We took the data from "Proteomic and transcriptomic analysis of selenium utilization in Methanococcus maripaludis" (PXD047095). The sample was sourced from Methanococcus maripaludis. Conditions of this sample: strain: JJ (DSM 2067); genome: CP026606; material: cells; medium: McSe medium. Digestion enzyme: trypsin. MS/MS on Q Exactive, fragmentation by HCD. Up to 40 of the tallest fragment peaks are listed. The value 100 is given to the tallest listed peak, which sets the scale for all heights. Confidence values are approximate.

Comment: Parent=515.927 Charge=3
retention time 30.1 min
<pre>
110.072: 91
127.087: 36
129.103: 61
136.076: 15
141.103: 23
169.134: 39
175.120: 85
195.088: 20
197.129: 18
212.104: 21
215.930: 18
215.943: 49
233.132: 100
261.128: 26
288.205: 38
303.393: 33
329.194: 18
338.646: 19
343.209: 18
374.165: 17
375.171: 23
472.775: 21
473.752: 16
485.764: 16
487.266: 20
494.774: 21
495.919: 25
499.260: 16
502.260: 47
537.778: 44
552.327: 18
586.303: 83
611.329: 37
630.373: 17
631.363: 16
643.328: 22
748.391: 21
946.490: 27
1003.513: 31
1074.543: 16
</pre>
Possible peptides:
1. M[Oxidation]INPAGPTHGHEIR: very strong
Modifications: oxidation on M1 | Theoretical neutral mass: 1544.7518 Da | Matched intensity: 60% | Cleavages seen: 9 of 13 | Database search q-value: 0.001 | Order not fixed by the main ion series: M1-I2, P7-T8, G10-E12
Peak annotations: imm(H) = 110.072, y1 = 175.120, int. HG = 195.088, b2-CH4SO = 197.129, int. NP = 212.104, a2 = 233.132, b2 = 261.128, y2 = 288.205, b3 = 375.171, y8 2+ = 473.752, y9 2+ = 502.260, y10 2+ = 537.778, y11 2+ = 586.303, y5 = 611.329, y12 2+ = 643.328, y6 = 748.391, y8 = 946.490, y9 = 1003.513, y10 = 1074.543